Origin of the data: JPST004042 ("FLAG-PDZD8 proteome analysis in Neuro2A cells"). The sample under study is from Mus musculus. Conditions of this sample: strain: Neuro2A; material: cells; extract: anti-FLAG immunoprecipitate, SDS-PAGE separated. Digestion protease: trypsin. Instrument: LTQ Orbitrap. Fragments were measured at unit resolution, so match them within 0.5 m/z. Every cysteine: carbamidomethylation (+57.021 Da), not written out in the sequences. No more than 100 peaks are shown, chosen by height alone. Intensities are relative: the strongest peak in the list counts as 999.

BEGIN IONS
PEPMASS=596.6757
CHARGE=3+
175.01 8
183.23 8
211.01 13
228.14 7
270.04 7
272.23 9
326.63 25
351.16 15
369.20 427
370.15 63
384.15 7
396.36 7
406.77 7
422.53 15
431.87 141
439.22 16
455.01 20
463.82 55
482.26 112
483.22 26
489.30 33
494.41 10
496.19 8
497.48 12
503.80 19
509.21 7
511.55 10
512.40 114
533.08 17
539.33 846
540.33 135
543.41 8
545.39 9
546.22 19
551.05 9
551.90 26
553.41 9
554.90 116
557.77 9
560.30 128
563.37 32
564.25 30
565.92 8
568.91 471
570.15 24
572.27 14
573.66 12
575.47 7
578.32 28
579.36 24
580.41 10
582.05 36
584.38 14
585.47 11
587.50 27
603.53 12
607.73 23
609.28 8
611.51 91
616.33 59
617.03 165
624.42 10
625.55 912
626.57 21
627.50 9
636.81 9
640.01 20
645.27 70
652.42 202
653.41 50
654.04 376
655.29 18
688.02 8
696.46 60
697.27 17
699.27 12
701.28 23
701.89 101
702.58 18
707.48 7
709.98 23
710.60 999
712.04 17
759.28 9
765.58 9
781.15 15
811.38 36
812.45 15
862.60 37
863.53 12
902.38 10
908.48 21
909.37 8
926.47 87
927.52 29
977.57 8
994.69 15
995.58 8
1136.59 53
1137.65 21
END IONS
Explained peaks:
y3	369.20
y4	482.26
y5	539.33
y6	652.42
y6²⁺	326.63
y8	862.60
y8²⁺	431.87
y9²⁺	489.30
y11²⁺	582.05
b7	811.38
b8	926.47
b8²⁺	463.82
b9²⁺	512.40
b10	1136.59
b10²⁺	568.91
b11²⁺	625.55
b12²⁺	654.04
b13²⁺	710.60
b8-H2O	908.48
b11-H2O²⁺	616.33
b10-NH3²⁺ or b10-H2O²⁺	560.30
b13-NH3²⁺ or b13-H2O²⁺	701.89
y3 M+1	370.15
y4 M+1	483.22
y5 M+1	540.33
y6 M+1	653.41
b7 M+1	812.45
y8 M+1	863.53
b8-H2O M+1	909.37
b8 M+1	927.52
b10 M+1	1137.65
Best match: NLRLEGQDPLLGLPPR
Posterior probability: 99%
Modifications: none | Formula: C79H134N24O23 | Precursor error: -0.1 ppm | Matched intensity: 80% | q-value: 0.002 | Protein: PDZ domain-containing protein 8 (Pdzd8, B9EJ80) | Measured neutral mass: 1787.005 Da | Residues the ladder does not order: N1-E5, G6-Q7, P14-R16